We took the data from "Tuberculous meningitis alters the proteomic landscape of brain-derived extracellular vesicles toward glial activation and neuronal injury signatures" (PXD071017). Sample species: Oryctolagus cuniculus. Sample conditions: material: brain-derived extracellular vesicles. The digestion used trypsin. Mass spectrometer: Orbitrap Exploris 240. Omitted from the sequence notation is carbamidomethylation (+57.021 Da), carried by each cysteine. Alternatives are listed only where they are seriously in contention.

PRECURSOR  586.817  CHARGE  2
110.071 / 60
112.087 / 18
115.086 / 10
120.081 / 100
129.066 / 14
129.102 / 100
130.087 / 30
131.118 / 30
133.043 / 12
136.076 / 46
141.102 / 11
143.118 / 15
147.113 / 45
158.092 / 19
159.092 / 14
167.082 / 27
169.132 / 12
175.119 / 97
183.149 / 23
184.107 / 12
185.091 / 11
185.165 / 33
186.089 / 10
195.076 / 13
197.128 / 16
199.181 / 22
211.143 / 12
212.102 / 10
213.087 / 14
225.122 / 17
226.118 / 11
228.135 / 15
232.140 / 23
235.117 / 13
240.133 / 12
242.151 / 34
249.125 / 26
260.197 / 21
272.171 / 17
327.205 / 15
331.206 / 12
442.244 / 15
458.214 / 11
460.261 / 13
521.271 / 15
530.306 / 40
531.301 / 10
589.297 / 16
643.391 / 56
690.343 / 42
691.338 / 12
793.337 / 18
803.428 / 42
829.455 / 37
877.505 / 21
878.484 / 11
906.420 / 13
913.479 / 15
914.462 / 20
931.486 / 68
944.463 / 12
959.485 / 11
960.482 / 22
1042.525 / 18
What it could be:
1. IQQLTEEVGR (confident, 99%)
Mods: none | Chemical formula: C49H85N15O18 | Calculated monoisotopic mass: 1171.6197 Da | Bonds covered: 7 of 9 | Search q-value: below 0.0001 | From protein: Nucleoprotein TPR (TPR, G1T2Y5) | Residues: 1368-1377 | Order taken from the database: I1-Q2
Fragment ions: 175.12 y1 +R, 232.14 y2 +G, 331.21 y3 +V, 589.30 y5 +EE, 690.34 y6 +T, 803.43 y7 +L, 931.49 y8 +Q, 242.15 b2 +IQ, 158.09 y1-NH3, 442.24 y4-H2O, 913.48 y8-H2O, 914.46 y8-NH3, 1042.53 y9-NH3, 521.27 y9-H2O^2, 225.12 b2-NH3, 112.09 imm R-NH3